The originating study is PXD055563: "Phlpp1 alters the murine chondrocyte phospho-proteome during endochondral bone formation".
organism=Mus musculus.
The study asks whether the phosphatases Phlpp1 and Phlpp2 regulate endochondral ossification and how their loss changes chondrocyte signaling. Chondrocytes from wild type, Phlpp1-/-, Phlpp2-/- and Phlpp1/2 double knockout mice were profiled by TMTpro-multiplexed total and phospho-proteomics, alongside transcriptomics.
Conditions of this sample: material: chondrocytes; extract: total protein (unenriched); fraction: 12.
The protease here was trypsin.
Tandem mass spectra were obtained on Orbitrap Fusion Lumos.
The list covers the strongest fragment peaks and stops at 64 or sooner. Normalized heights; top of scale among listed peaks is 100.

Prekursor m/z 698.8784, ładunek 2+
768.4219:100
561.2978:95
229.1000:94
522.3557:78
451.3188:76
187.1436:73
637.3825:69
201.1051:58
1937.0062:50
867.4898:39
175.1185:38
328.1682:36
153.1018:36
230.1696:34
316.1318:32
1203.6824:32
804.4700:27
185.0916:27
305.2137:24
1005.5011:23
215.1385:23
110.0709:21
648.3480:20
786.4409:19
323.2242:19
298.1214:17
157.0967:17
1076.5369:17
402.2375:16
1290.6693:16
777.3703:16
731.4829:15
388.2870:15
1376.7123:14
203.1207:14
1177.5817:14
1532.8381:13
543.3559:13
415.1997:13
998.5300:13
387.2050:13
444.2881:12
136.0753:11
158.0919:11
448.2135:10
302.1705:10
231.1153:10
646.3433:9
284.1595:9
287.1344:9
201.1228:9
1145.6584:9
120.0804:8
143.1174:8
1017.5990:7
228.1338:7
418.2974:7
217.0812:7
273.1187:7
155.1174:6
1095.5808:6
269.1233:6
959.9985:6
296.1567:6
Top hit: TISPMVMDAK(tmtpro)
Confidence: 0.99
Mods: a TMTpro tag on K10; Calculated mass: 1395.7426 Da; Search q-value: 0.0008; From protein: Vinculin (Vcl, Q64727); Location: 793-802
Annotated peaks:
768.4219:100 <y4>
561.2978:95 <?>
229.1000:94 <?>
522.3557:78 <y2>
451.3188:76 <y1>
187.1436:73 <a2>
637.3825:69 <y3>
201.1051:58 <?>
1937.0062:50 <?>
867.4898:39 <y5>
175.1185:38 <?>
328.1682:36 <internal PMV>
153.1018:36 <?>
230.1696:34 <?>
316.1318:32 <internal SPM>
1203.6824:32 <?>
804.4700:27 <?>
185.0916:27 <?>
305.2137:24 <cleaved tag>
1005.5011:23 <?>
215.1385:23 <b2>
110.0709:21 <?>
648.3480:20 <y9^2+>
786.4409:19 <?>
323.2242:19 <?>
298.1214:17 <internal SPM-H2O>
157.0967:17 <?>
1076.5369:17 <?>
402.2375:16 <?>
1290.6693:16 <?>
777.3703:16 <?>
731.4829:15 <?>
388.2870:15 <?>
1376.7123:14 <?>
203.1207:14 <?>
1177.5817:14 <?>
1532.8381:13 <?>
543.3559:13 <?>
415.1997:13 <internal SPMV>
998.5300:13 <y6>
387.2050:13 <?>
444.2881:12 <?>
136.0753:11 <?>
158.0919:11 <?>
448.2135:10 <?>
302.1705:10 <b3>
231.1153:10 <?>
646.3433:9 <?>
284.1595:9 <b3-H2O>
287.1344:9 <?>
201.1228:9 <?>
1145.6584:9 <?>
120.0804:8 <?>
143.1174:8 <?>
1017.5990:7 <?>
228.1338:7 <?>
418.2974:7 <?>
217.0812:7 <?>
273.1187:7 <?>
155.1174:6 <?>
1095.5808:6 <y7>
269.1233:6 <?>
959.9985:6 <?>
296.1567:6 <?>